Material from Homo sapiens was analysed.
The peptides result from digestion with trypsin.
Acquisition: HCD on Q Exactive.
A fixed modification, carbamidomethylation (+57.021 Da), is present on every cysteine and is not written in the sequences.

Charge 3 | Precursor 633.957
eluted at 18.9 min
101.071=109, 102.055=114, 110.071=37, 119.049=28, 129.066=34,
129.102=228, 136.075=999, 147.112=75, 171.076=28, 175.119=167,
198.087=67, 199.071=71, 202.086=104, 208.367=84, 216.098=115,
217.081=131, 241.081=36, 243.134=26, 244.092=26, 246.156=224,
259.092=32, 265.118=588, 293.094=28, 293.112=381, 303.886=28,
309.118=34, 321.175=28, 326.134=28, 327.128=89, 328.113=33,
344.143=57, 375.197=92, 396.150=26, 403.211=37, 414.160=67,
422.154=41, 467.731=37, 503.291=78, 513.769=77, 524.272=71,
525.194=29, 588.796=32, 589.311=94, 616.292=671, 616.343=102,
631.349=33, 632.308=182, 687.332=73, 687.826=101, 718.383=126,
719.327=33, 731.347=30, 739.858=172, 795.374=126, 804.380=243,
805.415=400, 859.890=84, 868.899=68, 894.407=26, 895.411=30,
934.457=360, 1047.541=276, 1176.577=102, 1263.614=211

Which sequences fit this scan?
1. YEESQSELESSQKEAR (99%)

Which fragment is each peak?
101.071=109 [Q immonium], 102.055=114 [E immonium], 110.071=37 [n/a], 119.049=28 [n/a], 129.066=34 [n/a],
129.102=228 [n/a], 136.075=999 [Y immonium], 147.112=75 [n/a], 171.076=28 [n/a], 175.119=167 [y1],
198.087=67 [internal SQ-H2O], 199.071=71 [internal ES-H2O], 202.086=104 [n/a], 208.367=84 [n/a], 216.098=115 [internal SQ],
217.081=131 [internal ES], 241.081=36 [internal EE-H2O], 243.134=26 [internal EL], 244.092=26 [n/a], 246.156=224 [y2],
259.092=32 [internal EE], 265.118=588 [a2], 293.094=28 [n/a], 293.112=381 [b2], 303.886=28 [n/a],
309.118=34 [n/a], 321.175=28 [n/a], 326.134=28 [n/a], 327.128=89 [n/a], 328.113=33 [n/a],
344.143=57 [n/a], 375.197=92 [y3], 396.150=26 [n/a], 403.211=37 [y7++], 414.160=67 [n/a],
422.154=41 [b3], 467.731=37 [y8++], 503.291=78 [y4], 513.769=77 [n/a], 524.272=71 [y9++],
525.194=29 [n/a], 588.796=32 [y10++], 589.311=94 [n/a], 616.292=671 [n/a], 616.343=102 [n/a],
631.349=33 [y5], 632.308=182 [y11++], 687.332=73 [y12-H2O++], 687.826=101 [y12-NH3++], 718.383=126 [y6],
719.327=33 [n/a], 731.347=30 [y13-NH3++], 739.858=172 [y13++], 795.374=126 [y14-H2O++], 804.380=243 [y14++],
805.415=400 [y7], 859.890=84 [y15-H2O++], 868.899=68 [y15++], 894.407=26 [n/a], 895.411=30 [n/a],
934.457=360 [y8], 1047.541=276 [y9], 1176.577=102 [y10], 1263.614=211 [y11]

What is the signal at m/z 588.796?
Assignment for m/z 588.796: y10++, i.e. the last 10 residues (ELESSQKEAR), charge 2+.

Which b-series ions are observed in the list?
b2 and b3.